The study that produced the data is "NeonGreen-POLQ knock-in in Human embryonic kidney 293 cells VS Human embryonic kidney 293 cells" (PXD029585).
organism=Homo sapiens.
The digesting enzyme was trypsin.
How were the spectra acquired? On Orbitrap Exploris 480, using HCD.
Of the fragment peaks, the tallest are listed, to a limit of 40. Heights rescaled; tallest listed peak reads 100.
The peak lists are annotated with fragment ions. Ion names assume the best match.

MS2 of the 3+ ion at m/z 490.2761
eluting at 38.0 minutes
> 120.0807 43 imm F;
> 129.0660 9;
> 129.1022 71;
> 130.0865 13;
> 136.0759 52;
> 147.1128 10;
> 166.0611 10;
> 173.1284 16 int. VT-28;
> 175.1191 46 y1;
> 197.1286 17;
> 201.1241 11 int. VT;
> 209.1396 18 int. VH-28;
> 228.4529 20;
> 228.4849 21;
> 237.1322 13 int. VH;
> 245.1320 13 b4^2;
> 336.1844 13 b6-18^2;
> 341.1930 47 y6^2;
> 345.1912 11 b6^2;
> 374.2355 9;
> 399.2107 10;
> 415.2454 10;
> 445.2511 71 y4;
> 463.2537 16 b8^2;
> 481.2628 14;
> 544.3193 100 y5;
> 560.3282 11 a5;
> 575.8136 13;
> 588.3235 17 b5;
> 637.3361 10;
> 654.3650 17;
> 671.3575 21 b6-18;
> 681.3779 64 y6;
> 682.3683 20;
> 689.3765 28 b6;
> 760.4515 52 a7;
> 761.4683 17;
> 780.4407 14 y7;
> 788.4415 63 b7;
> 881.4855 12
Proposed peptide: RGFQVTVHVGNVR
P(correct): 99%
Elemental formula: C64H105N23O17; Precursor mass error: +0.4 ppm; Bond coverage: 7 of 12; Taxon: Homo sapiens; Stretches of unproven order: R1-Q4, G10-V12